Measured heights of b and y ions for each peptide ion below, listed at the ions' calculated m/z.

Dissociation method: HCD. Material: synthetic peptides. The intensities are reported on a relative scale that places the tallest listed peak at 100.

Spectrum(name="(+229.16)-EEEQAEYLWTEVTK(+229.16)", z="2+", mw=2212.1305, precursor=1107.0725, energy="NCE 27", peaks=[(359.2128,37,"b1+"),(376.2757,73,"y1+"),(477.3234,100,"y2+"),(488.2554,45,"b2+"),(576.3918,63,"y3+"),(617.2980,57,"b3+"),(705.4344,32,"y4+"),(745.3566,45,"b4+"),(806.4821,64,"y5+"),(816.3937,40,"b5+"),(945.4363,66,"b6+"),(992.5614,72,"y6+"),(1221.5836,57,"b8+"),(1268.7089,26,"y8+"),(1397.7513,12,"y9+"),(1407.6630,13,"b9+"),(1468.7885,8,"y10+"),(1508.7107,4,"b10+"),(1596.8470,5,"y11+"),(1637.7533,6,"b11+"),(1736.8217,6,"b12+"),(1837.8694,3,"b13+")])

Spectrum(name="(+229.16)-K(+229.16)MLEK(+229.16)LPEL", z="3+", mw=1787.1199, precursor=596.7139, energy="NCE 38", peaks=[(132.1019,5,"y1+"),(261.1445,9,"y2+"),(294.2177,37,"b1++"),(358.1973,100,"y3+"),(359.7379,52,"b2++"),(416.2800,39,"b3++"),(471.2813,11,"y4+"),(480.8013,52,"b4++"),(587.4281,14,"b1+"),(659.4302,64,"b5++"),(715.9722,50,"b6++"),(718.4686,6,"b2+"),(828.5392,17,"y5+"),(829.0199,8,"b8++"),(831.5527,6,"b3+"),(957.5818,17,"y6+"),(960.5953,9,"b4+"),(1070.6659,8,"y7+"),(1201.7064,9,"y8+")])

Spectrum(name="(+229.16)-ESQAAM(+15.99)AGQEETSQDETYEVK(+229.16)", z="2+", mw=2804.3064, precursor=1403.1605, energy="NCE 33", peaks=[(359.2128,31,"b1+"),(376.2757,100,"y1+"),(446.2448,18,"b2+"),(475.3441,55,"y2+"),(574.3034,36,"b3+"),(604.3867,38,"y3+"),(645.3405,56,"b4+"),(716.3776,59,"b5+"),(767.4501,17,"y4+"),(863.4130,33,"b6+"),(868.4977,25,"y5+"),(934.4501,32,"b7+"),(991.4716,8,"b8+"),(997.5403,54,"y6+"),(1112.5673,22,"y7+"),(1119.5302,10,"b9+"),(1240.6259,8,"y8+"),(1327.6578,20,"y9+"),(1377.6154,10,"b11+"),(1428.7056,18,"y10+"),(1557.7482,14,"y11+")])

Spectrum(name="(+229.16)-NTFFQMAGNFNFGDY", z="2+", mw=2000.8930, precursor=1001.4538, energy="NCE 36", peaks=[(182.0812,15,"y1+"),(297.1081,13,"y2+"),(344.2131,16,"b1+"),(354.1296,3,"y3+"),(445.2608,28,"b2+"),(501.1980,5,"y4+"),(592.3292,62,"b3+"),(739.3976,49,"b4+"),(867.4562,100,"b5+"),(998.4967,38,"b6+"),(1069.5338,23,"b7+"),(1126.5553,12,"b8+"),(1240.5983,12,"b9+")])

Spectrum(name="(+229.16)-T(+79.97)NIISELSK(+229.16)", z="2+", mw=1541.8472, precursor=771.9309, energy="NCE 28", peaks=[(376.2757,62,"y1+"),(411.1842,100,"b1+"),(463.3078,44,"y2+"),(525.2272,28,"b2+"),(576.3918,38,"y3+"),(638.3112,57,"b3+"),(705.4344,20,"y4+"),(751.3953,43,"b4+"),(792.4664,80,"y5+"),(905.5505,60,"y6+"),(967.4699,9,"b6+"),(1018.6346,15,"y7+"),(1080.5540,11,"b7+"),(1132.6775,65,"y8+")])

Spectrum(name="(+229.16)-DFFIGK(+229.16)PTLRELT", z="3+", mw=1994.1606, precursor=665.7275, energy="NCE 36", peaks=[(120.0655,6,"y1+"),(233.1496,4,"y2+"),(345.1971,43,"b1+"),(492.2656,22,"b2+"),(518.2933,4,"y4+"),(583.8524,100,"b6++"),(593.8715,4,"y8++"),(622.3822,16,"y9++"),(631.3774,6,"y5+"),(632.3787,72,"b7++"),(639.3340,32,"b3+"),(678.9243,12,"y10++"),(682.9026,16,"b8++"),(732.4250,2,"y6+"),(739.4446,12,"b9++"),(817.4952,2,"b10++"),(825.9927,25,"y12++"),(829.4778,29,"y7+"),(882.0164,1,"b11++"),(938.5585,2,"b12++"),(1243.7572,4,"y9+")])

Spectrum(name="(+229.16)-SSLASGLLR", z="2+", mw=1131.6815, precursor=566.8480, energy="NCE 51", peaks=[(175.1190,100,"y1+"),(288.2030,11,"y2+"),(317.2022,30,"b1+"),(365.2345,25,"y7++"),(401.2871,2,"y3+"),(404.2343,71,"b2+"),(458.3085,5,"y4+"),(517.3184,70,"b3+"),(545.3406,5,"y5+"),(588.3555,53,"b4+"),(616.3777,5,"y6+"),(675.3875,35,"b5+"),(729.4617,2,"y7+"),(732.4089,30,"b6+"),(816.4938,3,"y8+"),(845.4930,1,"b7+")])

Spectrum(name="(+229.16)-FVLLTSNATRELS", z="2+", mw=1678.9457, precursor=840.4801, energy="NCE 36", peaks=[(377.2386,100,"b1+"),(476.3070,84,"b2+"),(504.2776,6,"y4+"),(589.3911,69,"b3+"),(605.3253,6,"y5+"),(666.8955,20,"b10++"),(676.3624,9,"y6+"),(702.4752,38,"b4+"),(731.4168,31,"b11++"),(787.9588,30,"b12++"),(790.4053,8,"y7+"),(803.5228,23,"b5+"),(877.4374,11,"y8+"),(978.4850,28,"y9+"),(1004.5978,10,"b7+"),(1075.6349,8,"b8+"),(1091.5691,27,"y10+"),(1204.6532,26,"y11+"),(1303.7216,19,"y12+")])